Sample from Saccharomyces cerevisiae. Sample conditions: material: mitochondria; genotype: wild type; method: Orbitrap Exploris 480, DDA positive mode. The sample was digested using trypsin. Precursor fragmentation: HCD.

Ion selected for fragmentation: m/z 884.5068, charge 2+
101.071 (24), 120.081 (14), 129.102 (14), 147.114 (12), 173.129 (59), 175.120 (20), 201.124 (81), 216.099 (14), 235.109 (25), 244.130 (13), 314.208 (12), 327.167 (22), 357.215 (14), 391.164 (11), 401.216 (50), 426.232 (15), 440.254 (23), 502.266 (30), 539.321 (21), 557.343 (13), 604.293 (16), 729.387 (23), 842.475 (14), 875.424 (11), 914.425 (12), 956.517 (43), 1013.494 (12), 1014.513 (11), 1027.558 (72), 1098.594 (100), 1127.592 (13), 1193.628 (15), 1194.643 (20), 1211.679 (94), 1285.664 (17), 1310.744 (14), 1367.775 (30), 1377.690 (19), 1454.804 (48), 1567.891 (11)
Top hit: TVISGVLAANLNLTPER
Confidence in the match: 99%
Alternatives: nothing close
Precursor error: +5.7 ppm
Matched intensity: 71%
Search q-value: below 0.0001
Protein match: Ribosome-recycling factor, mitochondrial (RRF1, P38771)
Taxon: Saccharomyces cerevisiae
Neutral mass: 1766.999 Da
Stretches of unproven order: T1-V2, S4-G5, N12-L13, P15-E16
Fragment annotation: [(173.129, "a2"), (175.120, "y1"), (201.124, "b2"), (244.130, "SGV internal"), (314.208, "b3"), (357.215, "VISG internal"), (401.216, "y3"), (440.254, "b5-H2O"), (502.266, "y4"), (539.321, "b6-H2O"), (729.387, "y6"), (842.475, "y7"), (956.517, "y8"), (1027.558, "y9"), (1098.594, "y10"), (1194.643, "y11-NH3"), (1211.679, "y11"), (1310.744, "y12"), (1454.804, "y14"), (1567.891, "y15")]